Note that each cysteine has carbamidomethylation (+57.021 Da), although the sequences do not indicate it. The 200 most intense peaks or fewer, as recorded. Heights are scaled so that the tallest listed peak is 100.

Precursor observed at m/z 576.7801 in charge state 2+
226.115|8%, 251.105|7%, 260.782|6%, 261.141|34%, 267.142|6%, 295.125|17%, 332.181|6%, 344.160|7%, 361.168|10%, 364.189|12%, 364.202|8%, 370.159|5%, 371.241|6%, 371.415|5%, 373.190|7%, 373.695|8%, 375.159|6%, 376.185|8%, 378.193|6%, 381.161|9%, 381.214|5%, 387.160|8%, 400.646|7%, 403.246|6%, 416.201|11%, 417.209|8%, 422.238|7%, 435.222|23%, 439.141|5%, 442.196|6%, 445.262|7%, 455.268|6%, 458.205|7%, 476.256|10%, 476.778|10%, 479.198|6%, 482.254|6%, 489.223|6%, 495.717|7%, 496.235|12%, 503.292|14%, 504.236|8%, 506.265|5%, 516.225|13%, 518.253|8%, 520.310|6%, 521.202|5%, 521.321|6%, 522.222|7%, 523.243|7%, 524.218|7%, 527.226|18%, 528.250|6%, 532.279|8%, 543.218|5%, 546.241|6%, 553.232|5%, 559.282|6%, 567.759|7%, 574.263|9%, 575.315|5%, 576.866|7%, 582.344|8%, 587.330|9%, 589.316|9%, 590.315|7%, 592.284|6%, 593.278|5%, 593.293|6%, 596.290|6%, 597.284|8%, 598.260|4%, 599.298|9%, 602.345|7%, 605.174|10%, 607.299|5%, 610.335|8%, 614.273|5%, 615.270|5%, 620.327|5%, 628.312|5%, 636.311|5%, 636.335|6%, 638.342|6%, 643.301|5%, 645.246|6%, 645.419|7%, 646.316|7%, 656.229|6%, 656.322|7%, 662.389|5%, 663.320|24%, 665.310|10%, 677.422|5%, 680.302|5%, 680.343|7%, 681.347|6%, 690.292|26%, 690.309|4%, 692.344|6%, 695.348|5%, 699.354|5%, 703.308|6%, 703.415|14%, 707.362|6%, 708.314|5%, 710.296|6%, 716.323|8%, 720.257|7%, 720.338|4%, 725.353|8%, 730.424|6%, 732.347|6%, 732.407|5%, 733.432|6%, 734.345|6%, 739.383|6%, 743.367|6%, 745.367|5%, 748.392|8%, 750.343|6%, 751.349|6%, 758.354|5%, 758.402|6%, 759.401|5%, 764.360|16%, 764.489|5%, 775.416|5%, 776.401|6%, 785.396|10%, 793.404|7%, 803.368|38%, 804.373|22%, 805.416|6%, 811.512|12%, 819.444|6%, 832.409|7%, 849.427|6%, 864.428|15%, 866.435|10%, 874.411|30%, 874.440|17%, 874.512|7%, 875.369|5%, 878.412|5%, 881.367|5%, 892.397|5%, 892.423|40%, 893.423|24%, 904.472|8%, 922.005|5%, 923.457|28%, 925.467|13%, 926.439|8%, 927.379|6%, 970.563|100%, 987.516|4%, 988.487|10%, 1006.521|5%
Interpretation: AGTPMSYLALE 60%; other 40%
Neutral mass: 1151.546 Da
Ions assigned: 261.14 y2, 332.18 y3, 435.22 int SYLA, 445.26 y4, 458.21 b5, 527.23 b6-H2O, 663.32 int PMSYLA, 690.29 b7-H2O, 695.35 y6, 803.37 b8-H2O, 804.37 b8-H2O 13C, 864.43 a9, 874.41 b9-H2O, 892.42 b9, 893.42 b9 13C, 923.46 y8

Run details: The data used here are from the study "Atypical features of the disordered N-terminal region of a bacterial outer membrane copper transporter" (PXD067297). The sample is from Caulobacter vibrioides NA1000. Caulobacter vibrioides strains with mutated or truncated PcoB (outer membrane copper transporter) and PcoA were compared by proteomics of periplasmic/outer membrane fractions. The study asks how the PcoB N-terminal domain affects PcoA and PcoB abundance and stability. Sample details: strain: NA1000; medium: PYE. The protease used was trypsin. These spectra were measured on timsTOF Pro.